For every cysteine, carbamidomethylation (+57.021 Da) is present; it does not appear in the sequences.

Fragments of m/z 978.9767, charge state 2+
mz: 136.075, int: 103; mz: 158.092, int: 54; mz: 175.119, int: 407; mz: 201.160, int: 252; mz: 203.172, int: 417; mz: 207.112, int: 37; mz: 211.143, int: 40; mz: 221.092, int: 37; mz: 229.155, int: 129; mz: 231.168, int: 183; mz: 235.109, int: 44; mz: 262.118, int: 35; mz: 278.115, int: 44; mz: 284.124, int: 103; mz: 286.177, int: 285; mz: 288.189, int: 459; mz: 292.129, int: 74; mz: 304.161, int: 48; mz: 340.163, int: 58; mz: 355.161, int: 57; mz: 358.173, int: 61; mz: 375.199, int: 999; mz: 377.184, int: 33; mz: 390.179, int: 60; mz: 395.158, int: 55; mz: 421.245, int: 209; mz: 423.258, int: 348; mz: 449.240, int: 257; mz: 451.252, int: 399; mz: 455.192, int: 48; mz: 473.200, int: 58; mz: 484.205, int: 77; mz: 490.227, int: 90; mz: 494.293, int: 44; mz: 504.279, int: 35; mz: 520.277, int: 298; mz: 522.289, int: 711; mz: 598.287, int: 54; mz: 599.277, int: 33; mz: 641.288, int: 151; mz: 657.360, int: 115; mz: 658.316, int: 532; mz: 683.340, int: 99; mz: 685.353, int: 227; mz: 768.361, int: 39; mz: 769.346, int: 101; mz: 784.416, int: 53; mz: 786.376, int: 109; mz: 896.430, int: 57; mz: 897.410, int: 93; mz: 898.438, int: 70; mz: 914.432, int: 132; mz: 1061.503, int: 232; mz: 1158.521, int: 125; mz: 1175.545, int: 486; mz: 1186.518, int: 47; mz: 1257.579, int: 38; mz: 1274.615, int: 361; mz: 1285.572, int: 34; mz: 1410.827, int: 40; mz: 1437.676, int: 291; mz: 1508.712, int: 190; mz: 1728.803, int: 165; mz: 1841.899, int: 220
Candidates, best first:
1. [Dimethyl]-SLGYAYVNFQQPADAER, probability 0.90
Calculated monoisotopic mass: 1955.9377 Da | Mass error: +0.6 ppm | Intensity explained: 68% | Bonds covered: 15 of 16 | Residues whose order the peaks leave open: P12-A13
Ions assigned: imm Y (136.075); y1-NH3 (158.092); y1 (175.119); a2 (201.160); int. YA-CO (207.112); b2-H2O (211.143); int. GY (221.092); b2 (229.155); int. YA (235.109); int. NF (262.118); int. PAD (284.124); b3 (286.177); int. GYA (292.129); y2 (304.161); int. PADA (355.161); y3-NH3 (358.173); y3 (375.199); int. YVN (377.184); int. NFQ (390.179); a4 (421.245); b4 (449.240); int. GYAY (455.192); y4-NH3 (473.200); int. PADAE (484.205); y4 (490.227); b5 (520.277); y6-NH3 (641.288); y6 (658.316); b6 (683.340); y7-H2O (768.361); y7-NH3 (769.346); y7 (786.376); y8-H2O (896.430); y8-NH3 (897.410); y8 (914.432); y9 (1061.503); y10-NH3 (1158.521); y10 (1175.545); y11-NH3 (1257.579); y11 (1274.615); y12 (1437.676); y13 (1508.712); y15 (1728.803); y16 (1841.899)

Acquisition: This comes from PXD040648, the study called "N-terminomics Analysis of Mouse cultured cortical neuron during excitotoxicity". The sample was prepared from Mus musculus. The sample: strain: C57BL/6; material: primary cortical neurons (embryonic, 7 days in vitro); medium: neurobasal medium with B27; extract: N-terminal peptide enrichment (TAILS); fraction: fraction 2. Proteolysis: trypsin. The measurements used LTQ Orbitrap as the mass spectrometer and HCD for fragmentation.